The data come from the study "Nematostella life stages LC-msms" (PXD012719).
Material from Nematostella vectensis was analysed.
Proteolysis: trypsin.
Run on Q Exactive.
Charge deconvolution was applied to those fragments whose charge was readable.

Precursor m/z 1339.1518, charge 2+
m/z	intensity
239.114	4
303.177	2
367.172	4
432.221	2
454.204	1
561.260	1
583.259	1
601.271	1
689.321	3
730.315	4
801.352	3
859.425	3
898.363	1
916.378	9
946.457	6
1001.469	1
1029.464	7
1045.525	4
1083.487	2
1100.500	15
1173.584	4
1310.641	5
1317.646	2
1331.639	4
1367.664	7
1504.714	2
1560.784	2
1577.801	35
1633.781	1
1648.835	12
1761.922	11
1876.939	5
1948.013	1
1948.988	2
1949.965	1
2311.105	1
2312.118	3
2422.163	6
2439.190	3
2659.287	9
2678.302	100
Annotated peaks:
303.177,y3
432.221,y4
561.260,y5
689.321,y6
859.425,y8
946.457,y9
1045.525,y10
1173.584,y11
1577.801,y15
1648.835,y16
1761.922,y17
1876.939,y18
2439.190,y23
239.114,b2
367.172,b3
454.204,b4
601.271,b5
730.315,b6
801.352,b7
916.378,b8
1029.464,b9
1100.500,b10
1310.641,b12
1367.664,b13
1504.714,b14
1560.784,y15-NH3
2422.163,y23-NH3
583.259,b5-H2O
898.363,b8-H2O
1001.469,a9
Candidates, best first: {"THQSFEADLAPLGHQVSGIQEEAGR": "secure, 99%"}
PTMs: none
Intensity explained: 57%
Bonds covered: 19 of 24
Species: Nematostella vectensis
Neutral mass: 2676.289 Da
Order not fixed by the main ion series: T1-H2, P11-L12, G18-I19, A23-R25